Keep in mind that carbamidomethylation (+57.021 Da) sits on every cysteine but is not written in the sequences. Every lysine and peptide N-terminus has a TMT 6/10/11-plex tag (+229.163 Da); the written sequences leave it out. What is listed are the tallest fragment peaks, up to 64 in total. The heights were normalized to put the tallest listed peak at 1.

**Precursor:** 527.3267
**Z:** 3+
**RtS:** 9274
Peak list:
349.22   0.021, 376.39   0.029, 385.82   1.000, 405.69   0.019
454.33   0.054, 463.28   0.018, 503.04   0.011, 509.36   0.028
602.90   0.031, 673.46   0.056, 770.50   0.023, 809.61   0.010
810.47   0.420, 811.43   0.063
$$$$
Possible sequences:
* CLPPLPPLSK: secure, 99%
Calculated monoisotopic mass: 1578.9573 Da; Bonds covered: 5 of 9; From protein: Lysine-specific demethylase 3A (KDM3A, Q9Y4C1); Protein positions: 852-861; Taxon: Homo sapiens; Measured neutral mass: 1578.958 Da
Assignments: {"y1": 376.39, "y2": 463.28, "y4": 673.46, "y5": 770.50, "y5^2+": 385.82, "b4^2+": 349.22, "b5": 810.47, "b6^2+": 454.33, "b9^2+": 602.90, "b5 M+1": 811.43}

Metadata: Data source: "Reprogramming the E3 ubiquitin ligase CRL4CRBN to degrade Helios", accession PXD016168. Species of origin: Homo sapiens. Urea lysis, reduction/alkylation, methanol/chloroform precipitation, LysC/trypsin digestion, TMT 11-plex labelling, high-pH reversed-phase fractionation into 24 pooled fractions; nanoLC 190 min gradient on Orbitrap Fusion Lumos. Experimental condition: run type: fraction series; strain: Jurkat; material: cells; health: T-cell acute lymphoblastic leukemia cell line; time: 4 hours; tmt channels: vehicle (DMSO) x3, ALV1 1 µM, ALV2 1 µM; fraction: 2. Proteolysis was carried out with trypsin. Spectra were recorded on Orbitrap Fusion Lumos using CID fragmentation. The fragment scans are low resolution (about ±0.5 m/z).